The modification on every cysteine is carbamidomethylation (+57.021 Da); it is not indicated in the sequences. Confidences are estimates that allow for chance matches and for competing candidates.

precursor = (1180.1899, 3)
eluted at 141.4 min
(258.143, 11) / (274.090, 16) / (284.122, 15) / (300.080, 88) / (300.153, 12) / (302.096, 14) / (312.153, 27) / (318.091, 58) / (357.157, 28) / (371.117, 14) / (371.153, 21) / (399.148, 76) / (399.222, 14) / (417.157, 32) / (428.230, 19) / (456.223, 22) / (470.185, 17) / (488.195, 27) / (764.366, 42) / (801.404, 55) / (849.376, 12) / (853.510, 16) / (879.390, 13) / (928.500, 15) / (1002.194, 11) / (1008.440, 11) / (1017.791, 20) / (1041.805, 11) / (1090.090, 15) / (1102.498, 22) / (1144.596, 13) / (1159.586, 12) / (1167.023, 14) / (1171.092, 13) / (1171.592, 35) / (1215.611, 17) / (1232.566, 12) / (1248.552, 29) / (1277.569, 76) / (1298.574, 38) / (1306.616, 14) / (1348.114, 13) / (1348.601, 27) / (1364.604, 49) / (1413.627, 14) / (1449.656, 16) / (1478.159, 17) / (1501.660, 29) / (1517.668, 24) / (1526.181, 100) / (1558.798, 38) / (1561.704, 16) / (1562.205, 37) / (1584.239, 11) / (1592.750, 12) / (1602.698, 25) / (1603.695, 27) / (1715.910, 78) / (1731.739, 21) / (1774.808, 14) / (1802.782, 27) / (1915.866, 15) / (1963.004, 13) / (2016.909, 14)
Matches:
1. DDSVAPGAMVTYEWTLAETHSPTAEDTNCLTR (0.90)
Modifications: only the fixed ones
Elemental formula: C149H228N40O56S2
Calculated monoisotopic mass: 3537.5664 Da
Precursor error: -5.2 ppm
Share of listed intensity explained: 57%
Species: Sparus aurata
Observed mass: 3537.548 Da
Order not fixed by the main ion series: D1-S3, P6-A8, T11-W14, P22-A24, T27-R32
Annotated peaks: 764.366: y(6), 879.390: y(7), 1008.440: y(8), 1277.569: y(11), 1364.604: y(12), 1501.660: y(13), 1602.698: y(14), 1731.739: y(15), 1802.782: y(16), 1915.866: y(17), 2016.909: y(18), 1298.574: y(22)(2+), 1348.114: y(23)(2+), 1413.627: y(24)(2+), 1526.181: y(27)(2+), 1561.704: y(28)(2+), 318.091: b(3), 417.157: b(4), 488.195: b(5), 1517.668: y(27)-NH3(2+), 300.080: b(3)-H2O, 399.148: b(4)-H2O, 470.185: b(5)-H2O, 258.143: int(SVA), 357.157: int(PGAM), 456.223: int(PGAMV), 1562.205: y(28)(2+) M+1, 1603.695: y(14) M+1

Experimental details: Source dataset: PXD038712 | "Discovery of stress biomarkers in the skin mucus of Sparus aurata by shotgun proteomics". The sample was taken from Sparus aurata. Gilthead seabream were exposed to mild and more intense levels of different stressors (overcrowding, repeated net-handling, hypoxia) in triplicate tanks, with four fish per tank sampled. Skin mucus proteomes were profiled by shotgun proteomics to find minimally invasive stress biomarkers and stress-related pathway changes. The sample: material: skin mucus; treatment: hypoxia. Protease: trypsin. Instrument for these spectra: Q Exactive.